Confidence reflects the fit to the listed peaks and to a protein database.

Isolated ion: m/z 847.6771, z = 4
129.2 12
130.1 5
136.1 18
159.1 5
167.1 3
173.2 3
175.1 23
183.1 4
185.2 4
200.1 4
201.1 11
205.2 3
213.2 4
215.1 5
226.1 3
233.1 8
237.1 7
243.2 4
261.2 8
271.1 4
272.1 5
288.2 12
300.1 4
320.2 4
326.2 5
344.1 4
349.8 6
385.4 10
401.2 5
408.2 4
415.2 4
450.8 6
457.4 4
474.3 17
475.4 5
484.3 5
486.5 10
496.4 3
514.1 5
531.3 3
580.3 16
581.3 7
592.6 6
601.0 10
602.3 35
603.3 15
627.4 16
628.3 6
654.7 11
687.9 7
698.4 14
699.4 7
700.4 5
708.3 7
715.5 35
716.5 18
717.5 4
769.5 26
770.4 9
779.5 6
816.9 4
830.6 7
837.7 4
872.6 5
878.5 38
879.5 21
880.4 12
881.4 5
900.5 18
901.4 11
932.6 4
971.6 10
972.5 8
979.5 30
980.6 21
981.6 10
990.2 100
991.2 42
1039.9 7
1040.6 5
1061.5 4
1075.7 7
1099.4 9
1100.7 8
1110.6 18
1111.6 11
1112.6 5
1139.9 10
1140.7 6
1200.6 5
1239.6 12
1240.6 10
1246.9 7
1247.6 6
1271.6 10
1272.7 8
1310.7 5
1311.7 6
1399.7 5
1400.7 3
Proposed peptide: RDEIIAAMAQTAKPYFGDVAEMTYLQWLR (very high, 99%)
Calculated monoisotopic mass: 3386.6792 Da; Precursor error: +0.0 ppm; Backbone bonds with an ion: 23 of 28; Protein: Fatty acid synthase (MSMEI_4637, I7GCU8); Position in protein: 723-751; Taxon: Mycolicibacterium smegmatis; Observed mass: 3386.679 Da; Order not fixed by the main ion series: R1-D2, P14-Y15, F16-G17
Fragment assignments: {"129.2": "a1", "136.1": "imm(Y)", "159.1": "imm(W)", "175.1": "y1", "201.1": "b3++", "271.1": "y2-NH3", "272.1": "b2", "288.2": "y2", "385.4": "b7++", "401.2": "b3", "450.8": "b8++", "474.3": "y3", "475.4": "y3 isotope", "486.5": "b9++", "601.0": "b11++", "602.3": "y4", "603.3": "y4 isotope", "627.4": "b5", "628.3": "b5 isotope", "698.4": "b6 or y5-NH3", "715.5": "y5", "716.5": "y5 isotope", "769.5": "b7", "770.4": "b7 isotope", "830.6": "b15++", "878.5": "y6", "879.5": "y6 isotope", "900.5": "b8", "901.4": "b8 isotope", "932.6": "b17++", "971.6": "b9", "972.5": "b9 isotope", "979.5": "y7", "980.6": "y7 isotope", "990.2": "b18++", "1099.4": "b10", "1110.6": "y8", "1111.6": "y8 isotope", "1139.9": "b21++", "1200.6": "b11", "1239.6": "y9", "1240.6": "y9 isotope", "1271.6": "b12", "1272.7": "b12 isotope", "1310.7": "y10", "1399.7": "b13", "1400.7": "b13 isotope"}

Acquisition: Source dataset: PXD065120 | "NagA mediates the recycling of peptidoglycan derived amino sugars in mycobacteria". Taxonomy: Mycolicibacterium smegmatis. Experimental condition: material: whole cells; medium: Middlebrook 7H9; time: mid-exponential phase (OD600 0.8); genotype: wild type. Digestion of the proteins employed trypsin. For these measurements the instrument was Orbitrap Fusion. Expect fragment mass errors of up to 0.5 m/z.